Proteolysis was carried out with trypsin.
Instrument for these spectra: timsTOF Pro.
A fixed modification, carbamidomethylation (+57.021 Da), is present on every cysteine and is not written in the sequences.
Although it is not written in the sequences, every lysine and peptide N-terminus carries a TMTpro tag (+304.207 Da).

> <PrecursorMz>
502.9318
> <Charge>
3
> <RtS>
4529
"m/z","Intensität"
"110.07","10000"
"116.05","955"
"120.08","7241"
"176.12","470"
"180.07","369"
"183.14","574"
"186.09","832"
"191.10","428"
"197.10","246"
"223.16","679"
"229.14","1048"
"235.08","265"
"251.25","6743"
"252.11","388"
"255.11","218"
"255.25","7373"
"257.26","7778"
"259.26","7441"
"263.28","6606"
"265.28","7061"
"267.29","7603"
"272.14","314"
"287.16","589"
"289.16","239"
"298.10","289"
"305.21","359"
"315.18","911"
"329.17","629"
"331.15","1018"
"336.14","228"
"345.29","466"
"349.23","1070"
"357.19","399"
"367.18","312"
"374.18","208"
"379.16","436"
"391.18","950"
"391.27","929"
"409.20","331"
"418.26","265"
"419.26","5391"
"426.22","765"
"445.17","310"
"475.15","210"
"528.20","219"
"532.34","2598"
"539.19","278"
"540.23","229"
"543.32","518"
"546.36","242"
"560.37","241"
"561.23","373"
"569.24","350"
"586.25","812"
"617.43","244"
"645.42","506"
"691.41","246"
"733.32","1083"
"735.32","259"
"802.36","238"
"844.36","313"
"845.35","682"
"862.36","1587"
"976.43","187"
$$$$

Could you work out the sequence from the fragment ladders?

Precursor (3+) at m/z 502.9318: neutral mass 1505.774 Da.

The y series is read from the C-terminus and starts from water plus a proton (19.018):
y2 289.16: +270.14 = a gap that fits N + R (order open)
y3 426.22: +137.06 = H
y4 586.25: +160.03 = C(+57.02)
y5 733.32: +147.07 = F
y6 862.36: +129.04 = E
Interval from the last y ion to the full peptide (MH+): 644.42 = a gap that this step does not resolve

Stepping through the b ions from the N-terminus, beginning from a proton (1.007):
b1 419.26: +418.25 = N with the terminal +304.21
b2 532.34: +113.08 = L/I
b3 645.42: +113.08 = L/I

Result: NLLEFCH[270.14], incomplete where a mass is shown. Any L could be I.

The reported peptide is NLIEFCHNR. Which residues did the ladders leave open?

- NR: calculated 270.144, observed 270.14
Peptide mass: 1505.773 Da (calculated).

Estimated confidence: high
Peaks accounted for:
110.07,Imm-H
120.08,Imm-F
272.14,y2-NH3
289.16,y2
305.21,intact tag
391.27,a1
409.20,y3-NH3
419.26,b1
426.22,y3
445.17,int. FCH
532.34,b2
586.25,y4
617.43,a3
645.42,b3
733.32,y5
844.36,y6-H2O
845.35,y6-NH3
862.36,y6